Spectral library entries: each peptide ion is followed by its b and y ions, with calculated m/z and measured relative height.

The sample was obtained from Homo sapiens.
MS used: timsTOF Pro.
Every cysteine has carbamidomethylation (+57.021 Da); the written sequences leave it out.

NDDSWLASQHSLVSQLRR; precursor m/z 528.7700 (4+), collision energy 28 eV
230.077=58% = b2; 432.136=88% = b4; 479.793=82% = y8++; 548.323=58% = y9++; 612.352=69% = y10++; 655.868=88% = y11++
691.387=64% = y12++; 747.929=100% = y13++; 1154.486=7% = b10

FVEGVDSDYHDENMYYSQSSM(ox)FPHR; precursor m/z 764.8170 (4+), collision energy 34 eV
247.144=87% = b2; 376.187=91% = b3; 409.231=100% = y3; 439.203=56% = y7++; 546.748=96% = y9++; 556.299=38% = y4
703.334=45% = y5; 754.302=69% = b13++; 790.366=68% = y6; 819.822=51% = b14++; 877.398=39% = y7; 1005.457=48% = y8
1022.917=66% = y16++; 1026.402=26% = b17++; 1092.489=50% = y9; 1104.449=51% = y17++; 1205.479=62% = y19++; 1255.552=20% = y10
1393.554=15% = b12

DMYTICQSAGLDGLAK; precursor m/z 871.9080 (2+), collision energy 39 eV
247.075=40% = b2; 331.234=61% = y3; 388.255=55% = y4; 410.138=51% = b3; 503.282=37% = y5; 511.186=100% = b4
624.270=18% = b5; 673.388=56% = y7; 744.425=67% = y8; 784.300=41% = b6; 831.457=44% = y9; 959.516=21% = y10
999.391=37% = b8; 1119.546=26% = y11; 1232.630=22% = y12; 1333.678=11% = y13

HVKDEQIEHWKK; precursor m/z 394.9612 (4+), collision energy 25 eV
237.135=53% = b2; 369.182=74% = b6++; 461.287=72% = y3; 480.257=100% = b4; 490.246=55% = b8++; 598.346=83% = y4
609.299=67% = b5; 727.389=65% = y5; 979.484=34% = b8

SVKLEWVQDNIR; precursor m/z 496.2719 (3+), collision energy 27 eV
323.169=65% = y5++; 402.246=74% = y3; 517.273=69% = y4; 557.329=68% = b5; 645.331=85% = y5; 700.388=100% = y11++
743.409=71% = b6; 744.400=55% = y6